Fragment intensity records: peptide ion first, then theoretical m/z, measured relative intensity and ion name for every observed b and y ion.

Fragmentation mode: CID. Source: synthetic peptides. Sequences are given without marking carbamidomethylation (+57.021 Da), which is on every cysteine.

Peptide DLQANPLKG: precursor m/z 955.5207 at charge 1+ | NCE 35
(317.2183 27) = y3
(357.1768 117) = b3
(414.2711 999) = y4
(428.2140 130) = b4
(528.3140 259) = y5
(542.2569 264) = b5
(599.3511 228) = y6
(639.3097 225) = b6
(727.4097 111) = y7
(752.3937 641) = b7
(840.4938 983) = y8
(880.4887 297) = b8

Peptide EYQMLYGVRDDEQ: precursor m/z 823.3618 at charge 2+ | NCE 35
(276.1190 18) = y2
(293.1132 26) = b2
(391.1460 10) = y3
(421.1718 82) = b3
(491.2173 9) = y8^2
(506.1729 52) = y4
(547.7593 2) = y9^2
(552.2123 72) = b4
(570.7789 2) = b9^2
(613.2795 6) = y10^2
(628.2924 9) = b10^2
(662.2740 924) = y5
(665.2963 293) = b5
(677.3088 189) = y11^2
(685.8059 20) = b11^2
(750.3272 215) = b12^2
(758.8405 44) = y12^2
(761.3424 197) = y6
(818.3639 134) = y7
(828.3597 34) = b6
(885.3811 95) = b7
(981.4272 999) = y8
(984.4495 466) = b8
(1094.5112 265) = y9
(1140.5507 170) = b9
(1225.5518 174) = y10
(1255.5776 43) = b10
(1353.6104 37) = y11
(1370.6045 88) = b11
(1499.6471 240) = b12

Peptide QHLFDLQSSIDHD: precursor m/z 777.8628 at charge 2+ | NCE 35
(266.1248 108) = b2
(271.1037 253) = y2
(337.1430 14) = y6^2
(379.2088 111) = b3
(386.1306 314) = y3
(401.1723 53) = y7^2
(485.2431 89) = b8^2
(499.2147 207) = y4
(515.2278 53) = y9^2
(526.2772 70) = b4
(585.3011 56) = b10^2
(586.2467 368) = y5
(641.3042 235) = b5
(645.3041 302) = y11^2
(673.2787 999) = y6
(711.3441 790) = b12^2
(754.3882 355) = b6
(801.3373 293) = y7
(882.4468 237) = b7
(914.4214 792) = y8
(969.4789 48) = b8
(1029.4484 764) = y9
(1056.5109 99) = b9
(1169.5950 178) = b10
(1176.5167 891) = y10
(1284.6219 87) = b11
(1289.6008 642) = y11

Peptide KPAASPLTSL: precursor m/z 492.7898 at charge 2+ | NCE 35
(219.1339 563) = y2
(226.1550 26) = b2
(228.1343 1) = b5^2
(276.6606 3) = b6^2
(297.1921 27) = b3
(320.1816 204) = y3
(333.2027 5) = b7^2
(368.2292 403) = b4
(383.7265 91) = b8^2
(427.2425 358) = b9^2
(433.2657 18) = y4
(455.2613 273) = b5
(530.3184 236) = y5
(552.3140 13) = b6
(617.3505 269) = y6
(665.3981 594) = b7
(688.3876 20) = y7
(759.4247 30) = y8
(766.4457 999) = b8
(853.4778 303) = b9
(856.4775 7) = y9

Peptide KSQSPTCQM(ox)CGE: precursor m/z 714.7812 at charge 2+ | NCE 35
(205.0819 3) = y2
(216.1343 30) = b2
(344.1928 101) = b3
(365.1125 279) = y3
(395.1816 43) = b7^2
(431.2249 354) = b4
(512.1479 188) = y4
(528.2776 26) = b5
(532.7286 15) = b9^2
(612.7440 263) = b10^2
(629.3253 257) = b6
(640.2065 167) = y5
(641.2546 188) = b11^2
(789.3560 252) = b7
(800.2372 253) = y6
(901.2849 44) = y7
(917.4146 278) = b8
(998.3376 999) = y8
(1064.4500 465) = b9
(1085.3696 307) = y9
(1213.4282 31) = y10
(1224.4806 31) = b10
(1300.4602 4) = y11

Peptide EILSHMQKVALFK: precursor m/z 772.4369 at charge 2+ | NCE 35
(243.1339 147) = b2
(294.1812 454) = y2
(353.2365 6) = y6^2
(356.1783 198) = b6^2
(356.2180 198) = b3
(407.2653 227) = y3
(417.2658 15) = y7^2
(420.2076 14) = b7^2
(443.2500 69) = b4
(478.3024 404) = y4
(484.2551 48) = b8^2
(551.3155 397) = y9^2
(569.3079 471) = b10^2
(577.3708 274) = y5
(580.3090 144) = b5
(594.8315 472) = y10^2
(651.3735 999) = y11^2
(699.3841 439) = b12^2
(705.4658 230) = y6
(711.3494 339) = b6
(833.5244 409) = y7
(839.4080 348) = b7
(964.5648 812) = y8
(967.5030 135) = b8
(1066.5714 148) = b9
(1101.6238 453) = y9
(1137.6085 280) = b10
(1188.6558 434) = y10
(1250.6925 498) = b11
(1301.7399 115) = y11
(1397.7610 130) = b12
(1414.8239 19) = y12

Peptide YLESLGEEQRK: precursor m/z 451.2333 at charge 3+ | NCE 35
(147.1128 2) = y1
(152.1106 1) = y2^2
(216.1399 2) = y3^2
(277.1547 82) = b2
(280.6612 3) = y4^2
(303.2139 1) = y2
(345.1825 2) = y5^2
(373.6932 20) = y6^2
(406.1973 12) = b3
(430.2352 27) = y7^2
(431.2725 5) = y3
(473.7513 66) = y8^2
(493.2293 1) = b4
(538.2725 999) = y9^2
(560.3151 2) = y4
(594.8146 176) = y10^2
(603.2935 6) = b10^2
(606.3134 1) = b5
(663.3348 1) = b6
(689.3577 1) = y5
(746.3792 3) = y6
(792.3774 1) = b7
(859.4632 1) = y7
(921.4200 1) = b8

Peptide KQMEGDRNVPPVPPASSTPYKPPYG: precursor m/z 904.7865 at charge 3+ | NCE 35
(281.1552 6) = y5^2
(336.1554 22) = y3
(345.1498 8) = b6^2
(362.6869 4) = y6^2
(388.2013 16) = b3
(411.2133 34) = y7^2
(423.2003 11) = b7^2
(433.2082 307) = y4
(480.2218 25) = b8^2
(505.2531 10) = y9^2
(517.2439 15) = b4
(529.7560 29) = b9^2
(561.3031 31) = y5
(574.2654 14) = b5
(578.2824 46) = b10^2
(584.2877 19) = y11^2
(626.8088 54) = b11^2
(676.3430 438) = b12^2
(681.3405 999) = y13^2
(689.2923 63) = b6
(724.3665 34) = y6
(724.8694 94) = b13^2
(773.3958 49) = b14^2
(779.4010 23) = y15^2
(808.9143 91) = b15^2
(821.4192 183) = y7
(827.9274 317) = y16^2
(845.3934 23) = b7
(852.4303 96) = b16^2
(877.4616 52) = y17^2
(895.9464 200) = b17^2
(922.4669 23) = y8
(934.4831 5) = y18^2
(946.4702 107) = b18^2
(959.4363 23) = b8
(1009.4989 39) = y9
(1012.5336 83) = y19^2
(1058.5048 243) = b9
(1070.0471 5) = y20^2
(1076.5282 76) = b20^2
(1096.5310 41) = y10
(1098.5579 75) = y21^2
(1140.5757 315) = b21^2
(1155.5575 13) = b10
(1163.0791 9) = y22^2
(1167.5681 41) = y11
(1189.1021 9) = b22^2
(1228.5994 44) = y23^2
(1237.6284 3) = b23^2
(1252.6102 5) = b11
(1264.6208 74) = y12
(1292.6287 53) = y24^2
(1351.6787 518) = b12
(1361.6736 255) = y13
(1448.7314 6) = b13
(1460.7421 8) = y14
(1557.7948 6) = y15
(1654.8475 12) = y16
(1703.8534 3) = b16
(1891.9331 3) = b18

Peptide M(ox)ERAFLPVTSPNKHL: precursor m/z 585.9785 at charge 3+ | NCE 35
(199.1315 1) = y3^2
(256.1530 4) = y4^2
(269.1608 57) = y2
(277.0853 4) = b2
(304.6794 42) = y5^2
(326.1496 20) = b5^2
(348.1954 61) = y6^2
(382.6916 75) = b6^2
(397.2558 14) = y3
(398.7192 151) = y7^2
(431.2180 607) = b7^2
(433.1864 9) = b3
(448.2534 15) = y8^2
(480.7522 73) = b8^2
(496.7798 502) = y9^2
(504.2235 20) = b4
(511.2987 37) = y4
(531.2761 88) = b9^2
(553.3218 85) = y10^2
(574.7921 33) = b10^2
(608.3515 271) = y5
(623.3184 13) = b11^2
(651.2919 180) = b5
(662.3746 14) = y12^2
(680.3399 15) = b12^2
(695.3835 192) = y6
(740.4252 16) = y13^2
(744.3874 38) = b13^2
(764.3760 999) = b6
(796.4312 482) = y7
(804.9465 66) = y14^2
(812.9169 155) = b14^2
(861.4287 5) = b7
(895.4996 86) = y8
(960.4971 154) = b8
(992.5524 127) = y9
(1061.5448 30) = b9
(1105.6365 3) = y10
(1148.5769 30) = b10
(1359.6726 2) = b12
(1487.7675 3) = b13

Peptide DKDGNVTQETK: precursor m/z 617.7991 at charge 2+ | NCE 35
(244.1292 225) = b2
(248.1605 194) = y2
(265.6139 20) = b5^2
(315.1481 61) = b6^2
(353.1925 14) = y6^2
(359.1561 332) = b3
(365.6719 5) = b7^2
(377.2031 73) = y3
(410.2140 19) = y7^2
(416.1776 22) = b4
(438.7247 28) = y8^2
(494.2225 45) = b9^2
(496.2382 254) = y9^2
(505.2617 132) = y4
(530.2205 135) = b5
(544.7463 164) = b10^2
(560.2856 786) = y10^2
(606.3093 901) = y5
(629.2889 90) = b6
(705.3777 256) = y6
(730.3366 106) = b7
(819.4207 100) = y7
(858.3952 79) = b8
(876.4421 632) = y8
(987.4378 252) = b9
(991.4691 999) = y9
(1088.4855 166) = b10
(1119.5641 24) = y10

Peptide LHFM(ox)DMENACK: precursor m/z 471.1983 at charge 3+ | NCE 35
(147.1128 122) = y1
(154.0754 5) = y2^2
(246.6154 245) = y4^2
(251.1503 170) = b2
(273.1307 57) = b4^2
(307.1435 140) = y2
(311.1367 92) = y5^2
(330.6441 86) = b5^2
(376.6569 192) = y6^2
(378.1806 251) = y3
(396.1644 714) = b6^2
(398.2187 135) = b3
(434.1704 167) = y7^2
(460.6857 999) = b7^2
(492.2235 714) = y4
(507.6881 71) = y8^2
(517.7072 187) = b8^2
(545.2541 439) = b4
(553.2257 137) = b9^2
(581.2223 947) = y9^2
(621.2661 879) = y5
(633.2410 255) = b10^2
(649.7518 123) = y10^2
(660.2810 260) = b5
(752.3066 41) = y6
(791.3215 143) = b6
(867.3335 2) = y7
(920.3641 47) = b7
(1034.4070 9) = b8
(1161.4374 7) = y9

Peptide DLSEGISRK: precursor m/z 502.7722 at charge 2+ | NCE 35
(147.1128 26) = y1
(229.1183 135) = b2
(252.1686 11) = y4^2
(280.6794 106) = y5^2
(303.2139 36) = y2
(316.1503 67) = b3
(345.2007 55) = y6^2
(388.7167 814) = y7^2
(390.2459 293) = y3
(445.1929 999) = b4
(445.2587 999) = y8^2
(503.3300 2) = y4
(560.3515 837) = y5
(615.2985 59) = b6
(689.3940 323) = y6
(702.3304 37) = b7
(776.4261 475) = y7
(858.4316 129) = b8
(889.5101 6) = y8